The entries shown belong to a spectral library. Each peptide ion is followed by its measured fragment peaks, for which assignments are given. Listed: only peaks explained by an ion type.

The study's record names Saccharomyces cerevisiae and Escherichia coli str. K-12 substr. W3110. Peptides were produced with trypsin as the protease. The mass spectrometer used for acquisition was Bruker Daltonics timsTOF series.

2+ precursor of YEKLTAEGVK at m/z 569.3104
> 265.117; 30 "a2"
> 293.114; 9 "b2"
> 303.201; 11 "y3"
> 371.230; 8 "internal EKL"
> 432.248; 8 "y4"
> 478.775; 18 "y9-H2O(2+)"
> 487.780; 11 "y9(2+)"
> 503.282; 22 "y5"
> 506.294; 9 "a4"
> 534.293; 14 "b4"
> 560.802; 6 "precursor-NH3(2+)"
> 586.318; 5 "y6-H2O"
> 604.328; 92 "y6"
> 699.401; 36 "y7-H2O"
> 717.414; 100 "y7"
> 835.422; 6 "b7"
> 845.509; 73 "y8"
> 874.434; 11 "b8-H2O"
> 892.439; 26 "b8"
> 974.550; 42 "y9"
Conf.: very high, 99%